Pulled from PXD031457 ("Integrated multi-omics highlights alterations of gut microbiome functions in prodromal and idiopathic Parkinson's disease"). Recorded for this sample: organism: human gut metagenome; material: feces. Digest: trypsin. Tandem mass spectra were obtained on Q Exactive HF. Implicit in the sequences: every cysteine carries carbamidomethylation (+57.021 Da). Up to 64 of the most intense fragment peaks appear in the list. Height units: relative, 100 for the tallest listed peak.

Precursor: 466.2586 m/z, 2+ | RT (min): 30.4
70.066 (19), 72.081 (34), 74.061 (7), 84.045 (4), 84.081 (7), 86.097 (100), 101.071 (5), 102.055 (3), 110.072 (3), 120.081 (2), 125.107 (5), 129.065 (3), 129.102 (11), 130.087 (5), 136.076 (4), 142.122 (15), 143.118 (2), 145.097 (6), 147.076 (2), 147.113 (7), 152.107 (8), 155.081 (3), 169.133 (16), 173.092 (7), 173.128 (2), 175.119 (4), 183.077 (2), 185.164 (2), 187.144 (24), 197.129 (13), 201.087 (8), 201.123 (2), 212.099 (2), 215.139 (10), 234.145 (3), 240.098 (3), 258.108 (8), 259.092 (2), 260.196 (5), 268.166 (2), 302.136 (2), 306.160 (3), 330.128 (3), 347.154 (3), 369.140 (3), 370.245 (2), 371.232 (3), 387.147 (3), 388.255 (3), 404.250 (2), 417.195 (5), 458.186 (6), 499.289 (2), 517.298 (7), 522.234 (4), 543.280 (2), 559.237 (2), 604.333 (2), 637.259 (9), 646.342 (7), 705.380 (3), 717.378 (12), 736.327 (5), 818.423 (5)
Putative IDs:
#1 LTAEEQIK, probability 0.99
Mods: none
Monoisotopic mass: 930.5022 Da
Mass error: +0.5 ppm
Cleavages seen: 7 of 7
Order not fixed by the main ion series: none
Peak annotations:
- T immonium, 74.061
- E-H2O immonium, 84.045
- K-NH3 immonium, 84.081
- L/I immonium, 86.097
- Q immonium, 101.071
- E immonium, 102.055
- y1-H2O, 129.102
- y1-NH3, 130.087
- int TA-CO, 145.097
- y1, 147.113
- int TA-H2O, 155.081
- int TA, 173.092
- int AE-H2O, 183.077
- a2, 187.144
- b2-H2O, 197.129
- int AE, 201.087
- b2, 215.139
- int EQ-H2O, 240.098
- int EQ, 258.108
- int EE, 259.092
- y2, 260.196
- b3-H2O, 268.166
- int TAE, 302.136
- int AEE, 330.128
- y3-H2O, 370.245
- y3-NH3, 371.232
- y3, 388.255
- int AEEQ, 458.186
- y4-H2O, 499.289
- y4, 517.298
- y5, 646.342
- y6, 717.378
- y7, 818.423